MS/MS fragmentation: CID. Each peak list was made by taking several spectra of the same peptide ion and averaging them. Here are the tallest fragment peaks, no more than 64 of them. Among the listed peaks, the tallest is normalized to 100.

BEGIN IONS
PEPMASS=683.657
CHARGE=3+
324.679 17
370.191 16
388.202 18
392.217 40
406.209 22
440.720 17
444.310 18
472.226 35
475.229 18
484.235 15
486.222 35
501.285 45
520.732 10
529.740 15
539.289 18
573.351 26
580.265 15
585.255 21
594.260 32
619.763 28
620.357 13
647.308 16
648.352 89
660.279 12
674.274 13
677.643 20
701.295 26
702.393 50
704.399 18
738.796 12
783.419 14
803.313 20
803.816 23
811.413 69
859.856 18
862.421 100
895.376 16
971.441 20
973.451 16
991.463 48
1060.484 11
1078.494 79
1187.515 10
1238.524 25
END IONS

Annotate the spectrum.
862.421	y7
648.352	b5
1078.494	y9
811.413	b6
702.393	y6
991.463	y8
501.285	b4
486.222	b7++
594.260	b9++
619.763	y10++
573.351	y5
701.295	y11++
1238.524	y10
803.816	b12++ M+1
406.209	b6++
585.255	b9-H2O++
971.441	b7
803.313	b12++
677.643	precursor-H2O+++
388.202	b3
444.310	y4
859.856	b13++
324.679	b5++
895.376	b14++
370.191	b3-H2O
973.451	y8-H2O
529.740	b8++
783.419	a6
620.357	a5
674.274	b10++
738.796	b11++
1060.484	y9-H2O
1187.515	b9
520.732	b8-H2O++

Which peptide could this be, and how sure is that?
1. HIHLFYC[+57.0215]SEC[+57.0215]EELALK [99%]